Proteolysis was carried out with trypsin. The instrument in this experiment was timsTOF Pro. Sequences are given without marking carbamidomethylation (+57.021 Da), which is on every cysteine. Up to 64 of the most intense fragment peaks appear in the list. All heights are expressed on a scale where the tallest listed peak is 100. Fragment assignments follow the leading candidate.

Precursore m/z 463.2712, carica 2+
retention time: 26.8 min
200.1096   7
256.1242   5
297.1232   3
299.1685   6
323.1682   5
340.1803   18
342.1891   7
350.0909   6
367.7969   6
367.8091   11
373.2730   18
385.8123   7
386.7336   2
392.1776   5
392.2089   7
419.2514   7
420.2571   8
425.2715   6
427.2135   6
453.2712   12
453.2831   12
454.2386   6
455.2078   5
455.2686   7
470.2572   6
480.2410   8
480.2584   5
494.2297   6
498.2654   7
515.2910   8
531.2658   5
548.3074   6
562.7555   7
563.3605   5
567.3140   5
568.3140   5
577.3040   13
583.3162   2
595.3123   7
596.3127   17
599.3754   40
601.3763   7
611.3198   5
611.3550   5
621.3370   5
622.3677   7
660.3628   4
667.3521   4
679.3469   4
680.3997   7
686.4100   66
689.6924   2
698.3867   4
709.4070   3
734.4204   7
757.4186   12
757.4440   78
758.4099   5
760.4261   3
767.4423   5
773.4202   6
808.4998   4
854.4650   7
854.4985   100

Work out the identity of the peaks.
y5 at 599.3754, y6 +S at 686.4100, y7 +A at 757.4440, y8 +P at 854.4985, int(PELL) at 453.2712, int(PASPEL) at 595.3123

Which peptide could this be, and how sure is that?
1) APASPELLK [confident]

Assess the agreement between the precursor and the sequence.
From the calculated m/z, 463.2713, an error of -0.2 ppm follows.

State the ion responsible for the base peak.
The annotation at m/z 854.4985 is y8, which stands for the last 8 residues (PASPELLK), charge 1+.

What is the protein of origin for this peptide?
Outer membrane lipoprotein Blc (CCNA_03011, A0A0H3CC38), residues 136 to 144.